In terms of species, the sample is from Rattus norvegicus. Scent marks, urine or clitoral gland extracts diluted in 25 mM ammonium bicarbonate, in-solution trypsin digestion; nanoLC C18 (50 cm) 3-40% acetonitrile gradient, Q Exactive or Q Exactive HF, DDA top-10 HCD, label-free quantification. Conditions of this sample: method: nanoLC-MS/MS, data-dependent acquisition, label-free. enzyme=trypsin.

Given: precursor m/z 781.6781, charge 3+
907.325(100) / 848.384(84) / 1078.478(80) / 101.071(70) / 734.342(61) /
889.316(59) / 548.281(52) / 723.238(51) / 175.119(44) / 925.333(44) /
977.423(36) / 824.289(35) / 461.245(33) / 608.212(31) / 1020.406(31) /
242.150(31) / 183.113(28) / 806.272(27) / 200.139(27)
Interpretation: C[Pyro-carbamidomethyl]PHTEDTTIQVTENGESSQAR
Confidence: moderate
Not ruled out: n/a
Peak labels: 101.071: imm(Q), 175.119: y1+, 242.150: internal IQ, 461.245: y4+, 548.281: y5+, 608.212: b5+, 723.238: b6+, 734.342: y7+, 806.272: b7-H2O+, 824.289: b7+, 848.384: y8+, 907.325: b8-H2O+, 925.333: b8+, 977.423: y9+, 1020.406: b9-H2O+, 1078.478: y10+